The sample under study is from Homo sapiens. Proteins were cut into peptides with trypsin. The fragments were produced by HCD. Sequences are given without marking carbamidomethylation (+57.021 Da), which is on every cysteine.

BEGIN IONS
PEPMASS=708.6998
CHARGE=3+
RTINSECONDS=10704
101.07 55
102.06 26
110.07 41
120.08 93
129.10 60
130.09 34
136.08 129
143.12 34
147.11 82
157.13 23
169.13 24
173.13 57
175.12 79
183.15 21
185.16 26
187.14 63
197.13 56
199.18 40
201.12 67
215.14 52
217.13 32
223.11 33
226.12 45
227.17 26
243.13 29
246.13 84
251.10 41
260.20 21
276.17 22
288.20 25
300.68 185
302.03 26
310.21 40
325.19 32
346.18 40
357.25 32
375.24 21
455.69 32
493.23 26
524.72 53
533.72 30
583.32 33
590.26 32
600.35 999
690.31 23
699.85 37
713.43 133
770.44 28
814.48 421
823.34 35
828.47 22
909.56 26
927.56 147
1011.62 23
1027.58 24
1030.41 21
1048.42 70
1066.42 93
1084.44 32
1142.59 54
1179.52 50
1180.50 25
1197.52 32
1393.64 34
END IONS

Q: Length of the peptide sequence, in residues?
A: 19 amino acid residues.

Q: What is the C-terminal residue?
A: Arginine, symbol R.

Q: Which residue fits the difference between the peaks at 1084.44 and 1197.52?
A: Gap: 113.08 | Match: leucine or isoleucine (L/I) | Residue mass: 113.08

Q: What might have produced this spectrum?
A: YSIENTDSSSLLTIPQVTR (secure)

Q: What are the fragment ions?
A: 175.12 = y1+, 276.17 = y2+, 375.24 = y3+, 600.35 = y5+, 300.68 = y5++, 713.43 = y6+, 814.48 = y7+, 927.56 = y8+, 251.10 = b2+, 493.23 = b4+, 823.34 = b7+, 1084.44 = b10+, 1197.52 = b11+, 583.32 = y5-NH3+, 909.56 = y8-H2O+, 346.18 = b3-H2O+, 690.31 = b6-H2O+, 1179.52 = b11-H2O+, 1180.50 = b11-NH3+, 1393.64 = b13-H2O+, 223.11 = a2+, 173.13 = internal-SI-CO, 187.14 = internal-LT-CO, 197.13 = internal-LT-H2O, 199.18 = internal-LL-CO, 201.12 = internal-SI, 215.14 = internal-LT, 226.12 = internal-PQ, 227.17 = internal-LL, 243.13 = internal-IE, 325.19 = internal-PQV, 101.07 = immonium Q, 102.06 = immonium E, 136.08 = immonium Y

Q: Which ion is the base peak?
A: That's y5+ at m/z 600.35, in other words the last 5 residues (PQVTR), charge 1+.

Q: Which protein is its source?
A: Titin (TTN, Q8WZ42), residues 28245 to 28263.

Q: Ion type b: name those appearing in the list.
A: b2, b4, b7, b10 and b11.